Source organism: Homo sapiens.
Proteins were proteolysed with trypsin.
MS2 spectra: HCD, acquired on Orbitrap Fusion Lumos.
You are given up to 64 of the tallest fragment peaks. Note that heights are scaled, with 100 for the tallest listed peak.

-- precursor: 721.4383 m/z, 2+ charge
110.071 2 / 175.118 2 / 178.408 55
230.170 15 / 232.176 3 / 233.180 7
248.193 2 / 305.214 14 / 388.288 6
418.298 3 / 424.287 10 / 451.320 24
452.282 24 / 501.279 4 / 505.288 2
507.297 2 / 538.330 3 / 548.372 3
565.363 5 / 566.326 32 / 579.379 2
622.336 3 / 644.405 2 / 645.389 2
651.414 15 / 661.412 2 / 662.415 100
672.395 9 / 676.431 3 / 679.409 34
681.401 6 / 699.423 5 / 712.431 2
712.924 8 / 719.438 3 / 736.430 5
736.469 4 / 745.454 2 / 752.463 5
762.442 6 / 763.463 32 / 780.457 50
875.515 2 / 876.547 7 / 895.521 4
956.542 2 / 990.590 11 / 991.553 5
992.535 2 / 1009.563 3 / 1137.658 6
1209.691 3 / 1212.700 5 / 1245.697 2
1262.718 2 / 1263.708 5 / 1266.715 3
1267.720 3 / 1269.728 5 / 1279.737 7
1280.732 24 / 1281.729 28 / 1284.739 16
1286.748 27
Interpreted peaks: {"451.320": "y1 +K[TMTpro]", "565.363": "y2 +N", "662.415": "y3 +P", "763.463": "y4 +T", "876.547": "y5 +I", "990.590": "y6 +N", "452.282": "b1 +[TMTpro]-F", "566.326": "b2 +N", "679.409": "b3 +I", "780.457": "b4 +T", "991.553": "b6 +PN", "644.405": "y3-H2O", "645.389": "y3-NH3", "745.454": "y4-H2O", "762.442": "b4-H2O", "424.287": "a1", "538.330": "a2", "651.414": "a3", "752.463": "a4", "712.431": "parent-H2O^2", "712.924": "parent-NH3^2", "305.214": "intact tag"}
Call: [TMTpro]-FNITPNK[TMTpro] 0.99
Molecular formula: C54[13C]14H110N12[15N]4O17
Explained intensity: 57%
Bond coverage: 6 of 6
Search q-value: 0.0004
Protein match: Nuclear receptor coactivator 7 (NCOA7, Q8NI08)
Protein positions: 131-137
Neutral mass: 1440.862 Da